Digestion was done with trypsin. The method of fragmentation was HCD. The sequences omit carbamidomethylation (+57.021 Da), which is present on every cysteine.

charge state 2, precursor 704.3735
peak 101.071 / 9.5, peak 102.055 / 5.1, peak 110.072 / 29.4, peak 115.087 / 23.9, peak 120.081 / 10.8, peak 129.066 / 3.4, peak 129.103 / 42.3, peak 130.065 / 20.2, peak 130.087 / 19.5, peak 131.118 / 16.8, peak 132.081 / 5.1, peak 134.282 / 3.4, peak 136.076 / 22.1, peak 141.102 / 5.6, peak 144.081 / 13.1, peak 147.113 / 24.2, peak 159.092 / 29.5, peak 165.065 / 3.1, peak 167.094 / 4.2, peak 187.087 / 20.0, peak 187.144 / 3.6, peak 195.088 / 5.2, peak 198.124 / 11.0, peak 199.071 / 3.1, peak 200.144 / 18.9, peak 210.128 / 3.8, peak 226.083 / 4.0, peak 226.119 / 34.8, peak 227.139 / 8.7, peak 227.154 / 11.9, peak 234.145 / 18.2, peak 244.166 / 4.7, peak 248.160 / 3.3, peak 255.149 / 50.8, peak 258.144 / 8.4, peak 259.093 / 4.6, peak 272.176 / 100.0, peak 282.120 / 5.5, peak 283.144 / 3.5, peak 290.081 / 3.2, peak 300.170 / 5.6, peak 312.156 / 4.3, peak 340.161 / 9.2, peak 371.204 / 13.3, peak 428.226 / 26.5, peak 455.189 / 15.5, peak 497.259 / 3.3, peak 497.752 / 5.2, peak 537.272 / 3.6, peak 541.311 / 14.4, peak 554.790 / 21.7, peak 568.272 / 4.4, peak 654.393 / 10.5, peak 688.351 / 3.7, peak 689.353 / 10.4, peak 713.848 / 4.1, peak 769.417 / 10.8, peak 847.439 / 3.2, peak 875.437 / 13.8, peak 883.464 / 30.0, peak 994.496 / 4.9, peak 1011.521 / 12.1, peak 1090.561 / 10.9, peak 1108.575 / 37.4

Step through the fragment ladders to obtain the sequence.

A neutral mass of 1406.732 Da follows from the precursor at m/z 704.3735 with charge 2+.

Stepping through the y ions from the C-terminus, beginning from water plus a proton (19.018):
y1 147.113: +128.095 = K
y2 234.145: +87.032 = S
y3 371.204: +137.059 = H
y4 428.226: +57.022 = G
y5 541.311: +113.085 = L/I
y6 654.393: +113.082 = L/I
y7 769.417: +115.024 = D
y8 883.464: +114.047 = N
y9 1011.521: +128.057 = Q
y10 1108.575: +97.054 = P
Last y ion to whole peptide (MH+): 299.16 = maybe L/I + W; order not shown

What the steps support is <gap 299.16>PQNDLLGHSK; they leave the rest open. I and L are not distinguished.

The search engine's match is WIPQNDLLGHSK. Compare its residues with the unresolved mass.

WI accounts for the 299.16 gap (calc. 299.163).
The whole peptide comes to 1406.731 Da, against 1406.732 measured.

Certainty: 0.99
Labelled peaks: 101.07 -> immonium Q | 110.07 -> immonium H | 129.10 -> y1-H2O | 130.09 -> y1-NH3 | 147.11 -> y1 | 159.09 -> immonium W | 167.09 -> internal-GH-CO | 195.09 -> internal-GH | 198.12 -> internal-PQ-CO | 226.12 -> internal-PQ | 234.15 -> y2 | 272.18 -> a2 | 282.12 -> internal-GHS | 300.17 -> b2 | 340.16 -> internal-PQN | 371.20 -> y3 | 428.23 -> y4 | 455.19 -> internal-PQND | 497.26 -> y9-H2O++ | 497.75 -> y9-NH3++ | 541.31 -> y5 | 554.79 -> y10++ | 568.27 -> internal-PQNDL | 654.39 -> y6 | 769.42 -> y7 | 883.46 -> y8 | 994.50 -> y9-NH3 | 1011.52 -> y9 | 1090.56 -> y10-H2O | 1108.58 -> y10